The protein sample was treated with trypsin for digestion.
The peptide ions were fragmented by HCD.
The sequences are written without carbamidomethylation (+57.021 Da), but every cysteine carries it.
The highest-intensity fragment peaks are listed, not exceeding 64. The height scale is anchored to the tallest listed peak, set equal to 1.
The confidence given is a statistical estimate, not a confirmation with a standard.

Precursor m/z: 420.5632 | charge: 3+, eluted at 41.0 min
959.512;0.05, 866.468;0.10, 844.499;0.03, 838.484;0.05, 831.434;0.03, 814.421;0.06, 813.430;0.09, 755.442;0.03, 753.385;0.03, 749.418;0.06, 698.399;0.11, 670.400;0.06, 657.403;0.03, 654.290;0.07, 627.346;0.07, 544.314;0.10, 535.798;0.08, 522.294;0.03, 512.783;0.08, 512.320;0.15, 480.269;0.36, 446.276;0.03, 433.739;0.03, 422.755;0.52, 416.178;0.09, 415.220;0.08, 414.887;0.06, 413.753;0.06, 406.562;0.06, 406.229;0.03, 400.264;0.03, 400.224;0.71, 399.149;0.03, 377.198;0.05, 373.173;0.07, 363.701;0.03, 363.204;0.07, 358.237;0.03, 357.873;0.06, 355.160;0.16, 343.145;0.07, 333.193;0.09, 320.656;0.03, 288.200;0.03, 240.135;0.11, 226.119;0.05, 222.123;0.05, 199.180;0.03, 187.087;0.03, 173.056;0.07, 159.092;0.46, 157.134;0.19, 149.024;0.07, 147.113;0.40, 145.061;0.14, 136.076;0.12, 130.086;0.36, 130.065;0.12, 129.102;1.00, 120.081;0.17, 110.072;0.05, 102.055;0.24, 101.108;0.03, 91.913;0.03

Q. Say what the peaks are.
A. 147.113 y1 +K | 333.193 y2 +W | 446.276 y3 +L | 358.237 y5++ +RI | 844.499 y6 +E | 422.755 y6++ | 480.269 y7++ +D | 544.314 y8++ +K | 173.056 b1 +[Carbamyl]-E | 416.178 b3 +KD | 129.102 y1-H2O | 130.086 y1-NH3 | 413.753 y6-H2O++ | 535.798 y8-NH3++ | 399.149 b3-NH3 | 145.061 a1 | 414.887 precursor-NH3+++ | 355.160 int(KDE-H2O) | 373.173 int(KDE) | 512.320 int(ERIL) | 101.108 immonium K | 102.055 immonium E | 159.092 immonium W | 415.220 precursor-NH3+++ isotope

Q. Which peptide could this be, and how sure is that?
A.
#1 [Carbamyl]-EKDERILWK - almost certain, 99%

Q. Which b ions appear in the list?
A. b1 and b3.

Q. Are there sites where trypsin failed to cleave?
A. Missed cleavages: 2; C-terminal to K2 and R5.

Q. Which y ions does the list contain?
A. y1, y2, y3, y5, y6, y7 and y8.